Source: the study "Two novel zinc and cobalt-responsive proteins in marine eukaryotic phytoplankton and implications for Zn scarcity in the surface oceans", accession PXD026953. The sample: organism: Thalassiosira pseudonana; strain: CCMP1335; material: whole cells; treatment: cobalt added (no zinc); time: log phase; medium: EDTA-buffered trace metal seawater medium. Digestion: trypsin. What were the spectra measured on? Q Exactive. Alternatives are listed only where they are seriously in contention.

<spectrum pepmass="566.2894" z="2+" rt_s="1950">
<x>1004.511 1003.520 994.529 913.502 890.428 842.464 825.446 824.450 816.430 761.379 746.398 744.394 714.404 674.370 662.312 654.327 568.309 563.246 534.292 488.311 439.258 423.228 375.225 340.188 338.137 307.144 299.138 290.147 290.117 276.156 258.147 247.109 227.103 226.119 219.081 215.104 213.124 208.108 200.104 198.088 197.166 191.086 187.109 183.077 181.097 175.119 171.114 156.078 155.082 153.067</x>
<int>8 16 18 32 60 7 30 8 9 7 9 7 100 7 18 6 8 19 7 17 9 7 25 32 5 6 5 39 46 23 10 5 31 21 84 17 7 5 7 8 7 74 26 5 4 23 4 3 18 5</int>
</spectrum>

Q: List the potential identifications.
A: M(ox)AAQPEIVEK [very strong, 99%]

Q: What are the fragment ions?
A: {"155.08": "b2-CH4SO+", "191.09": "a2+", "200.10": "int. AQ", "219.08": "b2+", "226.12": "b3-CH4SO+", "227.10": "int. PE", "258.15": "y2-H2O+", "276.16": "y2+", "290.12": "b3+", "340.19": "int. PEI", "375.23": "y3+", "439.26": "int. PEIV", "488.31": "y4+", "534.29": "precursor-CH4SO++", "714.40": "y6+", "824.45": "y7-H2O+", "825.45": "y7-NH3+", "842.46": "y7+", "913.50": "y8+"}

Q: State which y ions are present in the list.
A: y2, y3, y4, y6, y7 and y8.